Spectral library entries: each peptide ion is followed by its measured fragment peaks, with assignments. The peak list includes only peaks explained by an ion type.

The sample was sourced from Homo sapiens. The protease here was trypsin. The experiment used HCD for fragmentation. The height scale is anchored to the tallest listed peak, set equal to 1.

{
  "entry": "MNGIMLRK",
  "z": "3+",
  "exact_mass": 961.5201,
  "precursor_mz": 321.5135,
  "mz": [547.339, 104.053, 407.734, 416.298, 143.118, 172.072, 416.247, 359.225, 285.156, 274.173, 303.214, 660.423, 717.445, 129.103, 147.113, 144.077, 130.086, 171.113, 401.233, 315.838, 303.112, 229.064, 530.312, 399.272, 330.716, 112.087, 246.091, 398.288],
  "RelativeIntensity": [1.00, 0.93, 0.32, 0.32, 0.29, 0.25, 0.23, 0.19, 0.14, 0.14, 0.14, 0.13, 0.11, 0.10, 0.07, 0.06, 0.06, 0.05, 0.04, 0.04, 0.04, 0.03, 0.03, 0.03, 0.02, 0.02, 0.01, 0.01],
  "ion": ["y4", "immonium M", "y7-NH3++", "y3", "internal GI-CO", "internal NG", "y7++", "y6++", "internal NGI", "y4++", "y2", "y5", "y6", "y1-H2O", "y1", "internal NG-CO", "y1-NH3", "internal GI", "internal MLR", "p-NH3+++", "b3", "b2-NH3", "y4-NH3", "y3-NH3", "y5++", "immonium R-NH3", "b2", "y3-H2O"]
}
Conf.: 99%

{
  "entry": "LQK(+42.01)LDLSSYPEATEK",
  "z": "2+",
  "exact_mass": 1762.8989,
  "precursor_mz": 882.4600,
  "mz": [412.259, 674.342, 1239.579, 1011.465, 1352.662, 1522.768, 242.151, 1124.560, 136.076, 399.225, 924.432, 126.092, 147.113, 873.936, 448.240, 640.367, 129.102, 837.403, 143.118, 258.146, 377.205, 225.124, 761.891, 130.087, 298.140],
  "RelativeIntensity": [1.00, 0.91, 0.75, 0.72, 0.60, 0.51, 0.34, 0.34, 0.33, 0.30, 0.30, 0.28, 0.21, 0.20, 0.11, 0.11, 0.10, 0.10, 0.08, 0.07, 0.07, 0.06, 0.06, 0.05, 0.04],
  "ion": ["b3", "y6", "y11", "y9", "y12", "y13", "b2", "y10", "immonium Y", "internal K(+42.01)LD", "y8", "immonium K(ac)-NH3", "y1", "p-NH3++", "y4", "b5", "y1-H2O", "y7", "immonium K(ac)", "y2-H2O", "y3", "b2-NH3", "y13++", "y1-NH3", "internal PEA"]
}
Conf.: 99%

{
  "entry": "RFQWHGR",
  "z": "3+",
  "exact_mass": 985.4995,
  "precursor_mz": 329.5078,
  "mz": [159.092, 369.199, 232.141, 110.072, 432.235, 175.119, 185.103, 590.320, 304.176, 120.081, 555.279, 323.830, 618.316, 404.241, 287.150, 101.071, 269.630, 158.093, 112.087, 278.144, 157.109, 215.114, 195.088, 352.174, 415.705, 414.225, 683.337, 276.182],
  "RelativeIntensity": [1.00, 0.99, 0.91, 0.84, 0.71, 0.55, 0.32, 0.27, 0.24, 0.24, 0.23, 0.22, 0.21, 0.19, 0.18, 0.15, 0.14, 0.11, 0.10, 0.09, 0.09, 0.05, 0.05, 0.04, 0.04, 0.04, 0.04, 0.04],
  "ion": ["immonium W", "y3", "y2", "immonium H", "b3", "y1", "y3++", "a4", "b2", "immonium F", "y4", "p-NH3+++", "b4", "a3", "b2-NH3", "immonium Q", "y4-NH3++", "y1-NH3", "immonium R-NH3", "y4++", "y1-H2O", "y2-NH3", "internal HG", "y3-NH3", "y6++", "b3-H2O", "y5", "a2"]
}
Conf.: 99%

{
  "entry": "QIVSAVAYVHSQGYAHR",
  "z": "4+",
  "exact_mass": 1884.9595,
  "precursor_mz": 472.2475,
  "mz": [644.814, 609.295, 818.392, 478.229, 136.076, 481.277, 110.072, 694.348, 527.763, 175.119, 214.155, 955.450, 159.077, 131.082, 383.215, 101.072, 603.300, 580.345, 143.118, 242.150, 469.223, 600.289, 171.113, 237.135, 159.113, 773.882, 207.113, 730.367, 731.359, 773.382, 642.337, 729.866, 499.288, 651.384, 240.134, 187.108, 430.544, 463.235, 430.211, 258.145, 636.307, 224.139, 324.192, 598.356, 323.208, 410.239, 635.809, 312.177, 169.097, 235.107, 518.757, 334.176, 685.343],
  "RelativeIntensity": [1.00, 0.45, 0.41, 0.38, 0.33, 0.32, 0.32, 0.29, 0.23, 0.22, 0.18, 0.16, 0.16, 0.15, 0.15, 0.14, 0.14, 0.14, 0.12, 0.12, 0.10, 0.10, 0.09, 0.09, 0.09, 0.09, 0.08, 0.08, 0.08, 0.08, 0.06, 0.05, 0.05, 0.05, 0.05, 0.05, 0.05, 0.05, 0.04, 0.04, 0.04, 0.04, 0.04, 0.04, 0.03, 0.03, 0.03, 0.03, 0.03, 0.03, 0.03, 0.03, 0.03],
  "ion": ["y11++", "y10++", "y7", "y8++", "immonium Y", "b5-H2O", "immonium H", "y12++", "y9++", "y1", "a2", "y8", "internal SA", "internal SA-CO", "y3", "a1", "y5", "b6-H2O", "internal AV-CO", "b2", "y8-H2O++", "y10-H2O++", "internal AV", "internal VH", "internal VS-CO", "y14++ isotope", "internal AY-CO", "y13++ isotope", "y6", "y14++", "b12++", "y13++", "b5", "b7-H2O", "internal VSA-H2O", "internal VS", "y11+++ isotope", "y12+++", "y11+++", "internal VSA", "y11-H2O++ isotope", "b2-H2O", "b3-NH3", "b6", "b3-H2O", "b4-H2O", "y11-H2O++", "y2", "internal VS-H2O", "internal AY", "y9-H2O++", "internal VAY", "y12-H2O++"]
}
Conf.: 99%

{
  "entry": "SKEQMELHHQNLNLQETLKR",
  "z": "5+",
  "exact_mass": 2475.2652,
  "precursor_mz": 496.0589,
  "mz": [646.386, 774.447, 175.119, 517.349, 681.815, 379.215, 757.421, 444.269, 501.293, 303.213, 200.139, 216.134, 983.454, 473.238, 378.721, 628.377, 345.175, 213.087, 673.307, 492.774, 455.217, 387.723, 258.108, 237.123, 416.299, 756.451, 560.760, 275.124, 242.184, 240.098, 228.134, 314.689, 251.150, 327.169, 199.107, 258.144, 231.096, 261.089],
  "RelativeIntensity": [1.00, 0.71, 0.66, 0.53, 0.43, 0.38, 0.31, 0.30, 0.29, 0.26, 0.15, 0.15, 0.14, 0.14, 0.14, 0.14, 0.13, 0.13, 0.13, 0.12, 0.11, 0.11, 0.10, 0.10, 0.10, 0.10, 0.09, 0.09, 0.09, 0.09, 0.08, 0.08, 0.08, 0.07, 0.07, 0.07, 0.07, 0.06],
  "ion": ["y5", "y6", "y1", "y4", "b11++", "y6-NH3++", "y6-NH3", "y7++", "y8++", "y2", "y3-NH3++", "b2", "b8", "b4", "y6-H2O++", "y5-H2O", "b3", "internal ET-H2O", "b11-NH3++", "y8-NH3++", "b4-H2O", "y6++", "internal EQ", "b4++", "y3", "y6-H2O", "b9++", "internal HH", "internal LK", "internal EQ-H2O", "internal NL", "y5-H2O++", "internal LH", "b3-H2O", "b2-NH3", "internal KE", "internal ET", "internal ME"]
}
Conf.: 99%